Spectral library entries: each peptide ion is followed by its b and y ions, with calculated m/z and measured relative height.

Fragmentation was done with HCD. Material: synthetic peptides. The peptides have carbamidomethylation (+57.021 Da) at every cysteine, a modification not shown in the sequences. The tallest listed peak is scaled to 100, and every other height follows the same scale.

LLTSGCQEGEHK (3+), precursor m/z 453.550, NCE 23
147.11;1% <y1+>
227.18;13% <b2+>
284.17;2% <y2+>
444.19;1% <y7++>
470.24;4% <y4+>
472.70;9% <y8++>
516.21;14% <y9++>
566.74;100% <y10++>
599.28;2% <y5+>
623.28;16% <y11++>
727.34;2% <y6+>
944.39;3% <y8+>
1031.42;1% <y9+>

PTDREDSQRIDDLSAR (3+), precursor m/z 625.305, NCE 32
175.12;27% <y1+>
199.11;3% <b2+>
246.16;3% <y2+>
333.19;5% <y3+>
401.17;3% <b7++>
446.27;62% <y4+>
470.24;3% <b4+>
537.29;3% <y9++>
543.25;11% <b9++>
561.30;25% <y5+>
580.80;100% <y10++>
599.28;6% <b5+>
638.32;13% <y11++>
657.31;33% <b11++>
676.33;16% <y6+>
702.84;6% <y12++>
714.31;44% <b6+>
714.82;68% <b12++>
771.36;8% <b13++>
789.41;14% <y7+>
814.88;11% <b14++>
850.40;11% <b15++>
929.40;5% <b8+>

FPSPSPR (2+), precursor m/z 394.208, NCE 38
175.12;11% <y1+>
228.63;22% <y4++>
245.13;9% <b2+>
272.17;18% <y2+>
320.67;3% <y6++>
332.16;1% <b3+>
359.20;15% <y3+>
456.26;100% <y4+>
543.29;75% <y5+>
640.34;25% <y6+>

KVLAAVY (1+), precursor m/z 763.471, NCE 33
182.08;6% <y1+>
228.17;12% <b2+>
281.15;16% <y2+>
341.25;32% <b3+>
352.19;4% <y3+>
412.29;45% <b4+>
483.33;100% <b5+>
536.31;4% <y5+>
582.40;95% <b6+>

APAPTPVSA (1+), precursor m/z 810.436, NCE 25
169.10;3% <b2+>
240.13;5% <b3+>
337.19;4% <b4+>
373.21;49% <y4+>
438.23;46% <b5+>
474.26;2% <y5+>
535.29;2% <b6+>
571.31;100% <y6+>
634.36;37% <b7+>
642.35;20% <y7+>
721.39;14% <b8+>
739.40;14% <y8+>

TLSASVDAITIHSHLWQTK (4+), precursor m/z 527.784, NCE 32
147.11;9% <y1+>
215.14;56% <b2+>
248.16;19% <y2+>
302.17;9% <b3+>
376.22;8% <y3+>
518.77;46% <y8++>
562.30;17% <y4+>
575.31;21% <y9++>
625.84;74% <y10++>
674.34;8% <b7+>
675.38;10% <y5+>
682.38;43% <y11++>
717.90;33% <y12++>
775.41;100% <y13++>
812.44;14% <y6+>
824.94;18% <y14++>
868.46;27% <y15++>
899.47;27% <y7+>
903.98;5% <y16++>
1036.53;25% <y8+>
1250.66;7% <y10+>

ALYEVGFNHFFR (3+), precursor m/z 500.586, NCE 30
175.12;10% <y1+>
185.13;48% <b2+>
303.66;7% <y4++>
322.19;15% <y2+>
348.19;5% <b3+>
360.68;7% <y5++>
434.22;9% <y6++>
462.73;59% <y7++>
469.26;21% <y3+>
512.26;100% <y8++>
576.78;31% <y9++>
606.31;18% <y4+>
658.31;70% <y10++>
720.36;24% <y5+>
867.43;9% <y6+>
924.45;57% <y7+>
1023.52;33% <y8+>
1152.56;5% <y9+>